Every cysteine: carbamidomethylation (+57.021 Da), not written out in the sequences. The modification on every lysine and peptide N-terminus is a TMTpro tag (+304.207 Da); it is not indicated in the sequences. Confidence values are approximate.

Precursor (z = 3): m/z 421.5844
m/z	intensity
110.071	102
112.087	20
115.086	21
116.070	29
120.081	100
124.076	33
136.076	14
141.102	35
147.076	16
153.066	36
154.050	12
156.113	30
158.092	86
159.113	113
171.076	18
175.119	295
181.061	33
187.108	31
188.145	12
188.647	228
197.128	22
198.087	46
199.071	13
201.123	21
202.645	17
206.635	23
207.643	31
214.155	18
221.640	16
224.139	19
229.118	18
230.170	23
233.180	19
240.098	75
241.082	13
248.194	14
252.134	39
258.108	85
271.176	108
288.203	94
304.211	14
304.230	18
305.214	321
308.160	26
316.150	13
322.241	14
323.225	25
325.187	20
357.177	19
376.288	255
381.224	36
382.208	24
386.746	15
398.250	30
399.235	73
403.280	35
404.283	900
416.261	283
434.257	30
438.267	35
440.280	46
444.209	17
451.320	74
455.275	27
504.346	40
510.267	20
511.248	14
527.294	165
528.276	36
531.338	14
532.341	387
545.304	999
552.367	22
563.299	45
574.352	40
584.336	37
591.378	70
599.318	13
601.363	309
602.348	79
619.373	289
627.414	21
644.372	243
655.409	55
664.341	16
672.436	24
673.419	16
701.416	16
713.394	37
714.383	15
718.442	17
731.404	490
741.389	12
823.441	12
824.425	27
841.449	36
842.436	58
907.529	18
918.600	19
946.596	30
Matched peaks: imm(R-NH3) at 112.087, y1-NH3 at 158.092, internal SV-CO at 159.113, y1 at 175.119, internal SV at 187.108, internal VE-CO at 201.123, internal VE at 229.118, internal EQ-H2O at 240.098, internal EQ at 258.108, y2-NH3 at 271.176, y2 at 288.203, cleaved tag at 305.214, internal SVE at 316.150, internal VEQ at 357.177, a1 at 376.288, y3-H2O at 398.250, y3-NH3 at 399.235, b1 at 404.283, y3 at 416.261, internal QSVE at 444.209, a2 at 504.346, y4-H2O at 527.294, y4-NH3 at 528.276, b2 at 532.341, y4 at 545.304, a3 at 591.378, b3-H2O at 601.363, b3-NH3 at 602.348, b3 at 619.373, y5 at 644.372, b4-NH3 at 701.416, y6-H2O at 713.394, y6-NH3 at 714.383, b4 at 718.442, y6 at 731.404, y7-H2O at 841.449, y7-NH3 at 842.436
Potential peptides:
- VQSVEQIR, 99%
PTMs: only the fixed ones
Theoretical neutral mass: 1261.7315 Da
Matched intensity: 76%
Cleavages seen: 7 of 7

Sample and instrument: Biological source: Rattus norvegicus. The proteins had been digested by trypsin. Which instrument? Q Exactive HF.